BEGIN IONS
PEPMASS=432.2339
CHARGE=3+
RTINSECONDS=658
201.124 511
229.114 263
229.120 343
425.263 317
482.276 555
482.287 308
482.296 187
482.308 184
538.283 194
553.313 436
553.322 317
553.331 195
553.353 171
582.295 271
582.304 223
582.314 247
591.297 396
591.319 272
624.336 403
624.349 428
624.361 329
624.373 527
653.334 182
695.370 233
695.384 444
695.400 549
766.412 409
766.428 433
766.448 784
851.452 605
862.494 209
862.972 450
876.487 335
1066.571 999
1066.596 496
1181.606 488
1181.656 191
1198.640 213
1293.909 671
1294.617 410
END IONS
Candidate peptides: {"LDTAQAAAAGHRL": "99%"}
Modifications: none | Elemental formula: C54H91N19O18 | Explained intensity: 36% | Protein: Lysosomal alpha-mannosidase (MAN2B1, O00754) | Protein positions: 846-858 | Organism: Homo sapiens | Order taken from the database: T3-Q5, H11-R12
Fragment annotation:
- a2, 201.12
- b2, 229.12
- y3, 425.26
- y4, 482.29
- y5, 553.32
- b12++, 582.30
- y12++, 591.30
- y6, 624.36
- b7-H2O, 653.33
- y7, 695.40
- y8, 766.43
- y11, 1066.57
- y12, 1181.61

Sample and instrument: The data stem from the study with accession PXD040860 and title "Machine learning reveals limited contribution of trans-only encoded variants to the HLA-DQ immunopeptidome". Sampled organism(s): Homo sapiens. The sample: run type: fraction series; strain: IHW09052; material: HLA-homozygous B lymphoblastoid cells; medium: RPMI with 15% fetal bovine serum and sodium pyruvate; extract: HLA-DQ-bound peptides (SPVL3 antibody affinity eluate); fraction: RP-HPLC fraction 18. Enzyme field: none; sample not digested. Spectra from TripleTOF 5600.